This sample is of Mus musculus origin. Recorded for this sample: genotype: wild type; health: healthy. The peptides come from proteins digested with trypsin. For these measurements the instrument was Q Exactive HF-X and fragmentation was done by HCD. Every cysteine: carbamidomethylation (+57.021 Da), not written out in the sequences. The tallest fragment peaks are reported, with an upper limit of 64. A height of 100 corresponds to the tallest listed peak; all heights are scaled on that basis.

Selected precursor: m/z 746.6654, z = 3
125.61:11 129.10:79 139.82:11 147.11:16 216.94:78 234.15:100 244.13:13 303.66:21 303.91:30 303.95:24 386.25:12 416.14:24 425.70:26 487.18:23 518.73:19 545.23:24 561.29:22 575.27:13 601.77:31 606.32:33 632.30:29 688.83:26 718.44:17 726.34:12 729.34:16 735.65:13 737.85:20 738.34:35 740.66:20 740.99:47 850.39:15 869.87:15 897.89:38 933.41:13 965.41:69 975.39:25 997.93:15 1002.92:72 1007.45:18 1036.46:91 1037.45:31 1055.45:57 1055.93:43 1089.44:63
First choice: KDEAGSSGAGDNLADEDTRDSK
P(correct): 0.99
Molecular formula: C86H140N28O42 | Theoretical neutral mass: 2236.9680 Da | Error: +2.8 ppm | Bond coverage: 12 of 21 | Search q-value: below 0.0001 | From protein: Protein FAM83H (Fam83h, Q148V8) | Precursor neutral mass: 2236.974 Da | Order not shown by the fragments: G5-D11, E16-D17, T18-D20
Assignments: 129.10: y1-H2O, 147.11: y1, 234.15: y2, 244.13: b2, 303.66: y5²⁺, 425.70: y7²⁺, 518.73: y9²⁺, 545.23: b12²⁺, 575.27: y10²⁺, 601.77: b13²⁺, 606.32: y5, 632.30: y11²⁺, 740.66: prec-H2O³⁺, 740.99: prec-NH3³⁺, 850.39: y7, 897.89: y18²⁺, 933.41: y19²⁺, 965.41: y8, 975.39: b11, 997.93: y20²⁺, 1002.92: b20²⁺, 1036.46: y9, 1055.45: y21²⁺, 1089.44: b12